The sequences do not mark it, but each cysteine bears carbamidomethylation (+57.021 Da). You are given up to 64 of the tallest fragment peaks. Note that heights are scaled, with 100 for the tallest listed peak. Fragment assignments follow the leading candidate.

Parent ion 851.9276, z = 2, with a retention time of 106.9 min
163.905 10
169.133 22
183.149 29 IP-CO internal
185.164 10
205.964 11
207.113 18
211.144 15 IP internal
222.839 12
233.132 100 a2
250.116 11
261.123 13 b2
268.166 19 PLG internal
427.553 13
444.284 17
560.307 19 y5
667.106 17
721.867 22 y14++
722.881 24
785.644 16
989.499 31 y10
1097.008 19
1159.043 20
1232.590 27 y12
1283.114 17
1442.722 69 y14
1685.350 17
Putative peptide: M[Oxidation]IPLGWAETGAGVEQK (fairly high, 90%)
Explained intensity: 58%; Bond coverage: 4 of 15; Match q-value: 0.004; Protein's organism: Bdellovibrio bacteriovorus; Order not shown by the fragments: M1-I2, P3-L4, G5-W6, A7-A11, G12-K16

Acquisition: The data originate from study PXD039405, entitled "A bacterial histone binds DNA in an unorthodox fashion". Sample details: organism: Bdellovibrio bacteriovorus; material: cells; extract: whole cell extract; method: Q Exactive, HCD, 120 min gradient. Digestion protease: trypsin. MS/MS fragmentation: HCD.